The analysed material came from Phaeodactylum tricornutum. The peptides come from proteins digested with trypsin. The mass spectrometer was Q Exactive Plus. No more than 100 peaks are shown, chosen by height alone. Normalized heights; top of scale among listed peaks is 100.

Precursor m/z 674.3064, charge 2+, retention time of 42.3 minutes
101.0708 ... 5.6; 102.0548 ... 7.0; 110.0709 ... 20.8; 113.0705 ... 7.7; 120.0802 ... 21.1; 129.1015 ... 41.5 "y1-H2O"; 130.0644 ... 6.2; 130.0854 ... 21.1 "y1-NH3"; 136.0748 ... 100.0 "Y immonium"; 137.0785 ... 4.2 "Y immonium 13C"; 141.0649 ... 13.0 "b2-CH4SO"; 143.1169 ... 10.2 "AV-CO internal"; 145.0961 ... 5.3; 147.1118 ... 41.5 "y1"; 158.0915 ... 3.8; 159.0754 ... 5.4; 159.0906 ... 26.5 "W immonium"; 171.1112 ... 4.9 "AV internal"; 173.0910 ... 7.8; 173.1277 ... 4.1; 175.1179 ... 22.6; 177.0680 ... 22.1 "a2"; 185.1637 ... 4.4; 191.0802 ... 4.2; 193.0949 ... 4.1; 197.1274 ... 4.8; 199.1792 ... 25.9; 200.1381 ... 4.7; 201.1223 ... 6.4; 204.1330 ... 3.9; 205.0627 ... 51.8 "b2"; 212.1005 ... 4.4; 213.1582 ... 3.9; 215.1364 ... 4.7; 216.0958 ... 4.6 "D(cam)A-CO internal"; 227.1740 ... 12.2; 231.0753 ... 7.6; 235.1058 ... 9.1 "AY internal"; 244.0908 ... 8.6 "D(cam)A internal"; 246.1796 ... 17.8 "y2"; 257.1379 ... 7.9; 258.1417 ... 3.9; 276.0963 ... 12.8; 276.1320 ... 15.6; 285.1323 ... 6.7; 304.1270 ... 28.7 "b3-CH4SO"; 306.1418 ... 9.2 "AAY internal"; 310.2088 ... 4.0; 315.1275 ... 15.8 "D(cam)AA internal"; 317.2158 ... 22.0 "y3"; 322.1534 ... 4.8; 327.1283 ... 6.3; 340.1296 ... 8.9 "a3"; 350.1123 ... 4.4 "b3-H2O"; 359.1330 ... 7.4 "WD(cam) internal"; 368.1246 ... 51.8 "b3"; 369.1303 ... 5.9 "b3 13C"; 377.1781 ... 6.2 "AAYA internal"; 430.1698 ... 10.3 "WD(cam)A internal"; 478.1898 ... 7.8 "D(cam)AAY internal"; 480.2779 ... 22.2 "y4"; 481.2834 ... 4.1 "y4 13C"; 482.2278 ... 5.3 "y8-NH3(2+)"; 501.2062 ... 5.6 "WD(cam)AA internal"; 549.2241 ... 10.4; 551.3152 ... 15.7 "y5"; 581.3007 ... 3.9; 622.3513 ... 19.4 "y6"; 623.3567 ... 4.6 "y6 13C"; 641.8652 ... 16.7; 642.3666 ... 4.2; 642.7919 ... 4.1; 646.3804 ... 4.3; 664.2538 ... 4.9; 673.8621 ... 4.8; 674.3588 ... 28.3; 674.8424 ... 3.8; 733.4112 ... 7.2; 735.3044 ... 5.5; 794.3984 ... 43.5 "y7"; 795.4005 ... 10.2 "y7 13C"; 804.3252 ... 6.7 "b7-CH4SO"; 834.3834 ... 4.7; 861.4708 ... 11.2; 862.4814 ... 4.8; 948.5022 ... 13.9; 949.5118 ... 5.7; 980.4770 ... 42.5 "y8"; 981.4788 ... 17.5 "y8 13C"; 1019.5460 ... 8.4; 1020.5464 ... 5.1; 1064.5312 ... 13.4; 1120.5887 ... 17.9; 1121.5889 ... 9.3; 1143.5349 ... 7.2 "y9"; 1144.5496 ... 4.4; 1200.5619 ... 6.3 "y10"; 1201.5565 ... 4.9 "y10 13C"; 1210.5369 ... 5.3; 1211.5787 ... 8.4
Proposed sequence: M(ox)GYWD(cam)AAYAVK, probable, 90%
Chemical formula: C62H86N14O18S; Theoretical neutral mass: 1346.5965 Da; Protein: Ribulose bisphosphate carboxylase large chain (rbcL, Q9TK52); Measured neutral mass: 1346.598 Da; Order taken from the database: none